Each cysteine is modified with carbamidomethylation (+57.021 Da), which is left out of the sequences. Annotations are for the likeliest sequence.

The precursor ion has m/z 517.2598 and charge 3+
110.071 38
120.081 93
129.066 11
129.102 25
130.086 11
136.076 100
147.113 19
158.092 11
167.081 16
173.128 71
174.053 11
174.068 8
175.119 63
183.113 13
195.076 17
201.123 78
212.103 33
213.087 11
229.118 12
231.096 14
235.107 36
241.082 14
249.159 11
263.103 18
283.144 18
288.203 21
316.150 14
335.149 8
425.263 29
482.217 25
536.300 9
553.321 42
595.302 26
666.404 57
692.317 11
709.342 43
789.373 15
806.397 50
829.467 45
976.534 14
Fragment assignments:
175.119,y1 +R
288.203,y2 +L
425.263,y3 +H
553.321,y4 +Q
666.404,y5 +L
829.467,y6 +Y
976.534,y7 +F
158.092,y1-NH3
241.082,b2-H2O
231.096,a2
173.128,int. SL-CO
183.113,int. SL-H2O
201.123,int. SL
229.118,int. LD
235.107,int. DF-CO
263.103,int. DF
316.150,int. SLD
110.071,imm(H)
120.081,imm(F)
136.076,imm(Y)
Leading candidate: EESLDFYLQHLR
Conf.: 0.99
Elemental formula: C70H104N18O22 | Calculated monoisotopic mass: 1548.7573 Da | Backbone bonds with an ion: 7 of 11 | Residues whose order the peaks leave open: E1-D5

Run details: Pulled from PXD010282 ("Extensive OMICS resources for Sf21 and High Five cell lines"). Organisms in this study: Spodoptera frugiperda and Trichoplusia ni. Proteogenomic resource study building genome assemblies and gene predictions for the insect cell lines Sf21 (Spodoptera frugiperda) and High Five (Trichoplusia ni). Deep proteomes of each cell line were acquired to validate predicted genes; there is no experimental treatment. The sample: strain: Sf21; material: cells; extract: tryptic peptides, high pH reversed-phase prefractionated; method: MaxQuant Andromeda peak list, HCD FTMS. Proteolysis: trypsin. These are deconvoluted peaks, so an ion of higher charge, the precursor included, can appear at its 1+ m/z.